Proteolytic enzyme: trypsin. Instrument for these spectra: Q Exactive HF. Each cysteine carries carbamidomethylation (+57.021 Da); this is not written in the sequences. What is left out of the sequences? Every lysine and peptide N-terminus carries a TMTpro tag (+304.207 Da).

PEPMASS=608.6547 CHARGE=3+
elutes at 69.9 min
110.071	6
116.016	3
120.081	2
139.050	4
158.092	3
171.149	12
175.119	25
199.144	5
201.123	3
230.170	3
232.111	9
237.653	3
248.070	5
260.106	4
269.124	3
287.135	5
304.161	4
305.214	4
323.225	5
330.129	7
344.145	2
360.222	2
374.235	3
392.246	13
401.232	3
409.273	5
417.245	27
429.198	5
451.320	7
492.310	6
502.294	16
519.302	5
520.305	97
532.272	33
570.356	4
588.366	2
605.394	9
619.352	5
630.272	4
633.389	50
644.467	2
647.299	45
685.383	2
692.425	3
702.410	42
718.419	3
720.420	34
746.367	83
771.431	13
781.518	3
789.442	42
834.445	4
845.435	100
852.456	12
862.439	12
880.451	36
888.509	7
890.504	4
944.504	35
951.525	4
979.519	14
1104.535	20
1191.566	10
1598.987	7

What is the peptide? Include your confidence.
#1 SQLSCVVVDDIER - high

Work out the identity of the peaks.
y1-NH3 = 158.092, VV-CO internal = 171.149, y1 = 175.119, VV internal = 199.144, LS internal = 201.123, CV-CO internal = 232.111, SC internal = 248.070, CV internal = 260.106, y2-NH3 = 287.135, y2 = 304.161, cleaved tag = 305.214, VDD internal = 330.129, DDI internal = 344.145, b1 = 392.246, y3 = 417.245, VVDD internal = 429.198, a2 = 492.310, b2-H2O = 502.294, b2 = 520.305, y4 = 532.272, a3 = 605.394, y5-NH3 = 630.272, b3 = 633.389, y5 = 647.299, a4 = 692.425, b4-H2O = 702.410, b4 = 720.420, y6 = 746.367, y7 = 845.435, a5 = 852.456, b5-H2O = 862.439, b5 = 880.451, y8 = 944.504, a6 = 951.525, b6 = 979.519, y9 = 1104.535, y10 = 1191.566

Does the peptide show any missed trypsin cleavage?
Count: 0.